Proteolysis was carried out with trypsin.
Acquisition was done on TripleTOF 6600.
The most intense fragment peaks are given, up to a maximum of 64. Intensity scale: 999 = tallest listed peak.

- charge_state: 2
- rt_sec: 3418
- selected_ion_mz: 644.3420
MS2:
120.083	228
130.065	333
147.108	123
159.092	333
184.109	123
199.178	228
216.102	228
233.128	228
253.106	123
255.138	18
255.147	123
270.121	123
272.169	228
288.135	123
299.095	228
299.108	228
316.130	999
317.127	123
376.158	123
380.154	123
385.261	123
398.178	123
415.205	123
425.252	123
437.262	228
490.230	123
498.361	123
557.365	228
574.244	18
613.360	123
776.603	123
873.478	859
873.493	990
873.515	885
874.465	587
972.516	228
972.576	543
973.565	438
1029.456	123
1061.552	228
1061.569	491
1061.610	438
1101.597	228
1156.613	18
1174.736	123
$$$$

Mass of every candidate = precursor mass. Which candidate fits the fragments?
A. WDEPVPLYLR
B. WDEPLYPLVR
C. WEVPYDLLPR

C.

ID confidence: 99%
Identified fragments: 272.17 = y2 | 385.26 = y3 | 613.36 = y5 | 873.48 = y7 | 437.26 = y7^2 | 972.58 = y8 | 1101.60 = y9 | 316.13 = b2 | 415.21 = b3 | 255.15 = y2-17 | 288.14 = a2 | 376.16 = internal PYD | 159.09 = immonium W | 973.57 = y8 isotope